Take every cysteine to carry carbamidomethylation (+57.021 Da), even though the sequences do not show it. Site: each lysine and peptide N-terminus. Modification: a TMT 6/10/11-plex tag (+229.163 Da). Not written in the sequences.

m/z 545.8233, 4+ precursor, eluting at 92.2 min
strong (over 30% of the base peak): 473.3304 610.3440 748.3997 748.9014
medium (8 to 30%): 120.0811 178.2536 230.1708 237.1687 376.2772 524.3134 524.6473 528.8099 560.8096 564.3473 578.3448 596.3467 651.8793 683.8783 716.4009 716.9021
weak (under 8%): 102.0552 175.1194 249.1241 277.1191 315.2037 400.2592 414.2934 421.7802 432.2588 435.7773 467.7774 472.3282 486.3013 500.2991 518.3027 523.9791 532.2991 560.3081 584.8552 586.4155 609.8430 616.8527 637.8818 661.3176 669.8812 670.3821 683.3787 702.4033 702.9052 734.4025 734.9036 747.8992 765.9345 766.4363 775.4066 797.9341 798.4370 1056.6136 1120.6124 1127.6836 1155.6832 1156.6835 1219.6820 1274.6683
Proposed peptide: KM[+15.9949]EAEGVFEVLPK (very strong)
Mods: oxidation on M2
Chemical formula: C91[13C]12H169N18[15N]3O27S
Calculated mass: 2179.2531 Da
Backbone bonds with an ion: 10 of 12
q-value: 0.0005
From protein: Small ribosomal subunit protein uS2 (rpsB, B8FRG5)
Neutral mass: 2179.264 Da
Peptide ends: one end was not made by the enzyme
Fragment ions:
376.2772	y1
473.3304	y2
237.1687	y2(2+)
586.4155	y3
432.2588	b3(2+)
467.7774	b4(2+)
532.2991	b5(2+)
1120.6124	b6
560.8096	b6(2+)
1219.6820	b7
610.3440	b7(2+)
683.8783	b8(2+)
748.3997	b9(2+)
797.9341	b10(2+)
1056.6136	b6-CH4SO
1155.6832	b7-CH4SO
249.1241	internal FE-CO
277.1191	internal FE
102.0552	E immonium
120.0811	F immonium
230.1708	tag ion
748.9014	b9(2+) iso1
798.4370	b10(2+) iso1
1156.6835	b7-CH4SO iso1

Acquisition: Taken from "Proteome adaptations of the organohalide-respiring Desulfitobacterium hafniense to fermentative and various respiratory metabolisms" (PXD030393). Sample organism: Desulfitobacterium hafniense DCB-2. The sample: strain: DCB-2; material: cells; extract: OFF-Gel peptide fraction; fraction: 03. Proteolysis was carried out with trypsin. Mass spectrometer: Orbitrap Fusion Lumos. Fragmentation method: HCD.